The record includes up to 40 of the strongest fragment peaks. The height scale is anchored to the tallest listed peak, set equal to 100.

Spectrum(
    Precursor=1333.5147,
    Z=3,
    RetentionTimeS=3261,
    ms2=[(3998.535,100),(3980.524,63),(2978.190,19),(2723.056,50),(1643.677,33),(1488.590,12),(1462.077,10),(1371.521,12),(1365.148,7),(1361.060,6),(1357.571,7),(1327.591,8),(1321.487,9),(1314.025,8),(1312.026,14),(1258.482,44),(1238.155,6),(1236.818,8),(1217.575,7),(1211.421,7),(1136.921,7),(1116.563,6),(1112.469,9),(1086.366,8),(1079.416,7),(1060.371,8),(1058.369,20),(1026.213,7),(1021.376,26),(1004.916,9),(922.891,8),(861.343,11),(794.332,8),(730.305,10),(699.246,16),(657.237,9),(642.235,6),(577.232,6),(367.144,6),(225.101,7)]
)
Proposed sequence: GGC(cam)ITEENC(cam)PC(cam)TYNGDYYNSGQTVTVDC(cam)NTC(cam)TC(cam)K 0.60
Labelled peaks: b8 861.343; y16²⁺ 922.891; b9 1021.376; y8 1058.369; y10 1258.482; y11 1357.571; y23²⁺ 1361.060; y14 1643.677; b24-H2O 2723.056; y25 2978.190; prec 3998.535

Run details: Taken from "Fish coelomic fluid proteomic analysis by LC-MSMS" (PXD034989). Proteolytic enzyme: trypsin. Instrument for these spectra: timsTOF Pro.